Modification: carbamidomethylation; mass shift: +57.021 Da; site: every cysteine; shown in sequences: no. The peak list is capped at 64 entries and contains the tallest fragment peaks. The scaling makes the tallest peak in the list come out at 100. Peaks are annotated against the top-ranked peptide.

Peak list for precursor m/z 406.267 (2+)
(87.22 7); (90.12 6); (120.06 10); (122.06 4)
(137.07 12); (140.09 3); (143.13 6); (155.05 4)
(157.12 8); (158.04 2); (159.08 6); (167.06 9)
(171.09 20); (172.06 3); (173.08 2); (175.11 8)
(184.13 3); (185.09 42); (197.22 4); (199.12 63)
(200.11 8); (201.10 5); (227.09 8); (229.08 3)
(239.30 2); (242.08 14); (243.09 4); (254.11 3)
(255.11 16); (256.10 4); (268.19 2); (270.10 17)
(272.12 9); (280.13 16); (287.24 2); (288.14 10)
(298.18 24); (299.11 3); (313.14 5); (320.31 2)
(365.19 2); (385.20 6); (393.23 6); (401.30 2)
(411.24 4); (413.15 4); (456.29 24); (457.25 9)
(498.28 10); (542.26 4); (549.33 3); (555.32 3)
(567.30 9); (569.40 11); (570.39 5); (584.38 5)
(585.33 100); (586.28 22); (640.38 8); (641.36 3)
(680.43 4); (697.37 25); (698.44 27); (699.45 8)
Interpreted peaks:
185.09	y1
298.18	y2
498.28	y4
585.33	y5
698.44	y6
227.09	b2
167.06	y1-H2O
280.13	y2-H2O
567.30	y5-H2O
680.43	y6-H2O
199.12	a2
586.28	y5 13C
699.45	y6 13C
Putative peptide: LLSTVIR[Label:13C(6)15N(4)]
Confidence in the match: 0.45
Alternative assignments: IISTVLR[Label:13C(6)15N(4)] [0.45]; LGALALPR with an M+1 precursor [0.05]

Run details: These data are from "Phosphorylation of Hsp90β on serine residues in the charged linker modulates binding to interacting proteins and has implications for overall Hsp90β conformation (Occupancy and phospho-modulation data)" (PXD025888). The sample was obtained from Homo sapiens. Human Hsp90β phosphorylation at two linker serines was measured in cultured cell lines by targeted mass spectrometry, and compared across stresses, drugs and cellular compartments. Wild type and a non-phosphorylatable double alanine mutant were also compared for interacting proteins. Spectrometer: Orbitrap Fusion. Fragment masses are of low resolution, good to about 0.5 m/z.